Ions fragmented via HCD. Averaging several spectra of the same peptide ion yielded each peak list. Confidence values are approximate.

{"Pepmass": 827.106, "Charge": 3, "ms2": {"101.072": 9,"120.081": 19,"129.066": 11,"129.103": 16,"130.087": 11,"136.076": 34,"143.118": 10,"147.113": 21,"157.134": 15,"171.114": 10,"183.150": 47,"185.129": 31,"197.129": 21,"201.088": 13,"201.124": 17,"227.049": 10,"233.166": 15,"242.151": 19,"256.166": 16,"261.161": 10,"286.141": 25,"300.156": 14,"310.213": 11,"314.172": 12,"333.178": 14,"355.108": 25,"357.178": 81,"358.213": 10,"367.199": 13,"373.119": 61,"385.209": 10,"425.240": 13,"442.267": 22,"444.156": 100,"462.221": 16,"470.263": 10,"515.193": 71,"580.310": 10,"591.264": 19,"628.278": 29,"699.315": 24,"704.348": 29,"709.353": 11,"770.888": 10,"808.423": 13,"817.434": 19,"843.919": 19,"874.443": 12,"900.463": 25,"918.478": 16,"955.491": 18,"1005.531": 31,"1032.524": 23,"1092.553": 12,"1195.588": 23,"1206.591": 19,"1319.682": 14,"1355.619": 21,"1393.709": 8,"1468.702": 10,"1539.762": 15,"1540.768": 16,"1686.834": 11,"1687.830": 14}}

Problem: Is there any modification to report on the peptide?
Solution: The answer is no.

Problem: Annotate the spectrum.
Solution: 147.113 [y1 +K] | 367.199 [y3 +GY] | 580.310 [y5 +VN] | 709.353 [y6 +E] | 808.423 [y7 +V] | 955.491 [y8 +F] | 1092.553 [y9 +H] | 1206.591 [y10 +N] | 1319.682 [y11 +I] | 1539.762 [y13 +GY] | 1686.834 [y14 +F] | 843.919 [y14++] | 900.463 [y15++ +L] | 1005.531 [y17++ +PI] | 129.066 [b2 +AG] | 242.151 [b3 +I] | 357.178 [b4 +D] | 470.263 [b5 +L] | 129.103 [y1-H2O] | 130.087 [y1-NH3] | 101.072 [a2] | 442.267 [a5] | 286.141 [GID internal] | 120.081 [imm F] | 136.076 [imm Y] | 1540.768 [y13 M+1] | 1687.830 [y14 M+1]

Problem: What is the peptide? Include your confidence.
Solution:
- AGIDLPILFGYINHFVEVNGYK | very strong

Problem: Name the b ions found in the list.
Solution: b2, b3, b4 and b5.